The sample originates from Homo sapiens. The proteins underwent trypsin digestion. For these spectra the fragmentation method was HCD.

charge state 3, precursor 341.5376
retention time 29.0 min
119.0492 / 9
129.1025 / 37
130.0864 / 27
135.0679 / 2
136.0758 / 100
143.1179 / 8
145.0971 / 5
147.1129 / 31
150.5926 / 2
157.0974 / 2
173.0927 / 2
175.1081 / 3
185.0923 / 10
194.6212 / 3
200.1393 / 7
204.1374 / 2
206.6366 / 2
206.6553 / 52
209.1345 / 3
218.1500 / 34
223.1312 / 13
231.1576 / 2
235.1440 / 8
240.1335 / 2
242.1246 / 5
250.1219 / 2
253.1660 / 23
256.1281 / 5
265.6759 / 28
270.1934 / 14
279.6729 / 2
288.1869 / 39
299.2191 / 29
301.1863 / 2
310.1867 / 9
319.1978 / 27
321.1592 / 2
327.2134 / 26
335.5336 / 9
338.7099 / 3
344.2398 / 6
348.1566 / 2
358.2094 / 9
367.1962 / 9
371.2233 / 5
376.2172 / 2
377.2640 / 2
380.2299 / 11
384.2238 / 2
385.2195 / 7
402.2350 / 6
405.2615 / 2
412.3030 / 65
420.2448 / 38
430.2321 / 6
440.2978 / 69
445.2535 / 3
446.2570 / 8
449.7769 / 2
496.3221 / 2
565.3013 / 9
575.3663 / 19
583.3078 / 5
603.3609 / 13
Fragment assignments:
y1	147.1129
y2	218.1500
y3	319.1978
y4	420.2448
y5	583.3078
b2	270.1934
b3	327.2134
b4	440.2978
b5	603.3609
y1-H2O	129.1025
y1-NH3	130.0864
y2-H2O	200.1393
y3-H2O	301.1863
y4-H2O	402.2350
y5-H2O	565.3013
y8-H2O++	446.2570
b2-NH3	253.1660
b3-NH3	310.1867
a3	299.2191
a4	412.3030
a5	575.3663
prec-H2O+++	335.5336
internal-TA-CO	145.0971
internal-TA	173.0927
immonium Y	136.0758
Best hit: LRGLYTTAK
Assignment confidence: 0.99
Modified residues: none
Theoretical neutral mass: 1021.5920 Da
Precursor error: -1.0 ppm
Explained intensity: 69%
Bonds covered: 7 of 8
From protein: SAGA-associated factor 29 (SGF29, Q96ES7)
Observed mass: 1021.591 Da